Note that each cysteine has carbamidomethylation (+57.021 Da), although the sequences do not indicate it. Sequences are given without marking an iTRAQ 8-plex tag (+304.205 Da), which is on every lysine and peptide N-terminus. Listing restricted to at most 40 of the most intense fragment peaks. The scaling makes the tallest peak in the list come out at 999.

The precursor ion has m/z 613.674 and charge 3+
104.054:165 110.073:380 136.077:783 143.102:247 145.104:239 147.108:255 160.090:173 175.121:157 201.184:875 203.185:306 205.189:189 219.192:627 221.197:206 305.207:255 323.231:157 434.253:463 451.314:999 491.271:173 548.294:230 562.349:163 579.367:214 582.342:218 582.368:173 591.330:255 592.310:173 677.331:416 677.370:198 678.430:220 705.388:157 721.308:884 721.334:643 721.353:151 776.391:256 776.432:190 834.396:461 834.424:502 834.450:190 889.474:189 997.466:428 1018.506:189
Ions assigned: {"y1": 451.314, "b3": 548.294, "y2-NH3": 562.349, "y2": 579.367, "b4": 677.331}
Candidate: AGDEVLEIEQK - 90%
Mods: only the fixed ones
Formula: C66[13C]14H135N19[15N]2O27
Explained intensity: 15%
Bonds covered: 4 of 10
Organism: Arachis hypogaea
Measured neutral mass: 1838.000 Da
Residues the ladder does not order: A1-D3, V5-E9

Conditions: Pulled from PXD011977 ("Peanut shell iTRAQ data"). Material from Arachis hypogaea was analysed. Conditions of this sample: run type: fraction series; material: shell; extract: high-pH reversed-phase peptide fraction; itraq channels: mixed treatment conditions. Cleavage enzyme: trypsin. Instrument used: TripleTOF 5600.